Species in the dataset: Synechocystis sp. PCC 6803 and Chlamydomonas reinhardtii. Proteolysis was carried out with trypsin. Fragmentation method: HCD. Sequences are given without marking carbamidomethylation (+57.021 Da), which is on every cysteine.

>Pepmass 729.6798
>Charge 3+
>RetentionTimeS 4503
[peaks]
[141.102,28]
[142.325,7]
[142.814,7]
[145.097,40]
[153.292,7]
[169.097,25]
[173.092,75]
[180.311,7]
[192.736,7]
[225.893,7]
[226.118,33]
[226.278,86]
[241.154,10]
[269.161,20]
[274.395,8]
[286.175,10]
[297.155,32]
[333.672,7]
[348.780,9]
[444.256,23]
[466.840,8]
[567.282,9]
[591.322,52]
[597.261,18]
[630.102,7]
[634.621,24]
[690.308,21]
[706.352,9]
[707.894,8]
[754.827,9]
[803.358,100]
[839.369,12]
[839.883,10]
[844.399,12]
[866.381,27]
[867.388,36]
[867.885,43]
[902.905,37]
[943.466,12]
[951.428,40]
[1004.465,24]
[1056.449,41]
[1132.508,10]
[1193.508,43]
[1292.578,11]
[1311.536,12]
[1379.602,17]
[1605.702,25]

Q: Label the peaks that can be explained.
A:
444.256  y4
591.322  y5 +F
706.352  y6 +D
866.381  y7 +C
1056.449  y8 +W(+3.99)
1193.508  y9 +H
597.261  y9++
1292.578  y10 +V
1379.602  y11 +S
690.308  y11++
754.827  y12++ +E
1605.702  y13 +P
803.358  y13++
867.388  y15++ +GA
902.905  y16++ +A
951.428  y17++ +P
634.621  y17+++
173.092  b2 +TA
286.175  b3 +L
145.097  a2
141.102  internal PA-CO
169.097  internal PA
226.118  internal PAG
297.155  internal PAGA
867.885  y15++ 13C

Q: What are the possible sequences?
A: TALPAGAPESVHW(+3.99)CDFPATR
Estimated confidence: 90%